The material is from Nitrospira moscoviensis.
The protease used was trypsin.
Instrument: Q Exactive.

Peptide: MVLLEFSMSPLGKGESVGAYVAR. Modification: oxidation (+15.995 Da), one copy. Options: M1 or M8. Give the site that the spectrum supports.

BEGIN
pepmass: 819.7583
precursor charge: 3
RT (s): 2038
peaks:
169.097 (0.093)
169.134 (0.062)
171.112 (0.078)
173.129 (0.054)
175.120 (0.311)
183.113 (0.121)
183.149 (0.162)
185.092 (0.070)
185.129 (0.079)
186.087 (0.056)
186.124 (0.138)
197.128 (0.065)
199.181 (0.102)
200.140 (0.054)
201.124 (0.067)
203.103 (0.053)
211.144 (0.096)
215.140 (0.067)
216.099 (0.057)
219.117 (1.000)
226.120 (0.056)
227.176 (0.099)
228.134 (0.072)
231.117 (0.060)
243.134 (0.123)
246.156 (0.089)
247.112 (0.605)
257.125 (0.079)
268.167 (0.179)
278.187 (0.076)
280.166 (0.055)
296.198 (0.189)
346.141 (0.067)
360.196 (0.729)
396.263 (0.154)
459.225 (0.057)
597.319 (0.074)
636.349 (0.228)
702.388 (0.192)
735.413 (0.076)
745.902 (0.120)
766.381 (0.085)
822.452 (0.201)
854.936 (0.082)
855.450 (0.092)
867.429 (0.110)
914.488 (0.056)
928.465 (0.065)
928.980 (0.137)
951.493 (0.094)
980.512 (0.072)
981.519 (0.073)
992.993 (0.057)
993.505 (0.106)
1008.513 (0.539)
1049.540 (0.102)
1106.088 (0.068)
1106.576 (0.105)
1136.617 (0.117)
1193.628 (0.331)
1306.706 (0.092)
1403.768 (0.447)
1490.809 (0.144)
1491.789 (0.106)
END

The ion evidence from b_2 at 247.112, b_3 at 360.196 and y_20++ at 1049.540 matches a modified M1 and not a modification on M8. The site turns out to be M1: M(ox)VLLEFSMSPLGKGESVGAYVAR.

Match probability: 0.99
Marked peaks:
175.120 y_1
246.156 y_2
636.349 y_6
735.413 y_7
822.452 y_8
951.493 y_9
1008.513 y_10
1136.617 y_11
1193.628 y_12
597.319 y_12++
1306.706 y_13
1403.768 y_14
702.388 y_14++
1490.809 y_15
745.902 y_15++
854.936 y_17++
928.465 y_18++
992.993 y_19++
1049.540 y_20++
1106.088 y_21++
247.112 b_2
360.196 b_3
1106.576 b_21++
183.113 b_2-CH4SO
296.198 b_3-CH4SO
219.117 a_2
171.112 int(LG)
183.149 int(PL-CO)
185.092 int(SP)
186.124 int(GK)
199.181 int(LL-CO)
211.144 int(PL)
215.140 int(LE-CO)
227.176 int(LL)
228.134 int(VGA)
243.134 int(LE)
268.167 int(PLG)
396.263 int(PLGK)